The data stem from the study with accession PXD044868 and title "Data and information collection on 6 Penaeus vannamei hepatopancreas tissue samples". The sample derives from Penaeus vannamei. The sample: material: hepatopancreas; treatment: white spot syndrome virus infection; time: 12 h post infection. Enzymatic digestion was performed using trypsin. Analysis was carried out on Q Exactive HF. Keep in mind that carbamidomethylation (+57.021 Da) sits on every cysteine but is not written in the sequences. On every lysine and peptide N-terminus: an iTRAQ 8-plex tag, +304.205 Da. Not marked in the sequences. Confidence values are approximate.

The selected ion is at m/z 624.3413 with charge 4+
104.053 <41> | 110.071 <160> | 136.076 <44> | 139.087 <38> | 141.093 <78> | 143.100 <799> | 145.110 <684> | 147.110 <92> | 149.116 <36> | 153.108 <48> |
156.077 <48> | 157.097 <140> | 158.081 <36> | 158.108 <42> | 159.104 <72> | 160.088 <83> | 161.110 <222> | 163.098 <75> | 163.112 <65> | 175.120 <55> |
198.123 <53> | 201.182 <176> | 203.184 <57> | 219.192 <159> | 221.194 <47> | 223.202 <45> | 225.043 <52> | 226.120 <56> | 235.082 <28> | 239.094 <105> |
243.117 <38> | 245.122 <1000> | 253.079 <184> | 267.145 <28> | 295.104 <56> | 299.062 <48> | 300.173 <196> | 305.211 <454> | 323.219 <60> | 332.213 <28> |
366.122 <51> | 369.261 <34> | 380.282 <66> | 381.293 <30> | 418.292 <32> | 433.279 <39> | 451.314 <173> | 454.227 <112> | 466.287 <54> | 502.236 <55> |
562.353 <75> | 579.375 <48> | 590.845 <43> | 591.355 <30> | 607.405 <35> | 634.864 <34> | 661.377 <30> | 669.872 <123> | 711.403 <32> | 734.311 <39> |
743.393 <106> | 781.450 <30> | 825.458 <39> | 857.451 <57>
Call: KQGEESAM(+15.99)LDAMQK 90%
PTMs: oxidation on M8; Elemental formula: C84[13C]21H180N27[15N]3O34S2; Calculated monoisotopic mass: 2493.3335 Da; Precursor error: +1.0 ppm; Explained intensity: 17%; Bonds covered: 7 of 13; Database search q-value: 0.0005; From protein: C-type lectin domain-containing protein (C7M84_006993, A0A3R7P3L1); Protein positions: 111-124; Measured neutral mass: 2493.336 Da; Residues whose order the peaks leave open: Q2-E5, S6-A7, L9-D10, A11-M12
Fragment matches:
104.053 <41> = imm(M) | 110.071 <160> = ? | 136.076 <44> = ? | 139.087 <38> = ? | 141.093 <78> = ? | 143.100 <799> = ? | 145.110 <684> = ? | 147.110 <92> = ? | 149.116 <36> = ? | 153.108 <48> = ? |
156.077 <48> = ? | 157.097 <140> = ? | 158.081 <36> = ? | 158.108 <42> = ? | 159.104 <72> = ? | 160.088 <83> = ? | 161.110 <222> = ? | 163.098 <75> = ? | 163.112 <65> = ? | 175.120 <55> = ? |
198.123 <53> = ? | 201.182 <176> = ? | 203.184 <57> = ? | 219.192 <159> = ? | 221.194 <47> = ? | 223.202 <45> = ? | 225.043 <52> = ? | 226.120 <56> = ? | 235.082 <28> = ? | 239.094 <105> = ? |
243.117 <38> = ? | 245.122 <1000> = ? | 253.079 <184> = ? | 267.145 <28> = ? | 295.104 <56> = ? | 299.062 <48> = ? | 300.173 <196> = ? | 305.211 <454> = intact tag | 323.219 <60> = ? | 332.213 <28> = ? |
366.122 <51> = ? | 369.261 <34> = b1++ | 380.282 <66> = ? | 381.293 <30> = ? | 418.292 <32> = ? | 433.279 <39> = ? | 451.314 <173> = y1 | 454.227 <112> = ? | 466.287 <54> = ? | 502.236 <55> = ? |
562.353 <75> = y2-NH3 | 579.375 <48> = y2 | 590.845 <43> = b5++ | 591.355 <30> = ? | 607.405 <35> = ? | 634.864 <34> = ? | 661.377 <30> = b7-NH3++ | 669.872 <123> = b7++ | 711.403 <32> = ? | 734.311 <39> = ? |
743.393 <106> = b8++ | 781.450 <30> = y4 | 825.458 <39> = ? | 857.451 <57> = b10++